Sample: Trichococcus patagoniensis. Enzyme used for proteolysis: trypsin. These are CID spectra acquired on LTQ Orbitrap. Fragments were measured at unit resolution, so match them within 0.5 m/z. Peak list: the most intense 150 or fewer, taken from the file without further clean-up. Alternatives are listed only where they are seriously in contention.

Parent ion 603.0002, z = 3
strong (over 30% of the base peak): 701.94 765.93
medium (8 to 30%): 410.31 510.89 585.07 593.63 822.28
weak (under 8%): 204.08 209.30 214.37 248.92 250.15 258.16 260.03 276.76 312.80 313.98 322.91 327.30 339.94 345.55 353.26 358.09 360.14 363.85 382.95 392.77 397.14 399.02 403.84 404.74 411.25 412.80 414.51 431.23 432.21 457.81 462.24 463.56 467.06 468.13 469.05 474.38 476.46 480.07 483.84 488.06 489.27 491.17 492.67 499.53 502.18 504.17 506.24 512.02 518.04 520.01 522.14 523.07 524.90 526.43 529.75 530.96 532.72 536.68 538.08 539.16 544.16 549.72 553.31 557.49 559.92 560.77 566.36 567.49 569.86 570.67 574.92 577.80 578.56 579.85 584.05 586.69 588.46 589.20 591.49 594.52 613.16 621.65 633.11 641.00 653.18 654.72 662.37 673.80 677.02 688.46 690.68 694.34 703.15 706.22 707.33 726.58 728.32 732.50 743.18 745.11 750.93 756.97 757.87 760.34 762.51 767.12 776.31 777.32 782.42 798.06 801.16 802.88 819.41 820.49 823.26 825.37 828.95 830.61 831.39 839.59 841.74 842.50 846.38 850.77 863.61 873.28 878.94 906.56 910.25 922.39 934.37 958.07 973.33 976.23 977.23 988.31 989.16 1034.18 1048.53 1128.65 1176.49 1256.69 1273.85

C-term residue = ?
K = lysine.

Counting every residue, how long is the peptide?
14 residues long.

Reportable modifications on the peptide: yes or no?
Modifications to report: none.

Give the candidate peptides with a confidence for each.
1. YIKPELEDIQFRQK [almost certain]

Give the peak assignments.
410.31 y6^2
934.37 y7
701.94 y11^2
765.93 y12^2
510.89 y12^3
822.28 y13^2 or b13-18^2

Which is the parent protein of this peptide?
Membrane protein insertase YidC (yidC, A0A2T5ILF0), residues 95 to 108.

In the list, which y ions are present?
y6, y7, y11 and y12.

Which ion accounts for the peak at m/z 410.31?
For m/z 410.31, the assignment is y6^2: the last 6 residues (IQFRQK), charge 2+.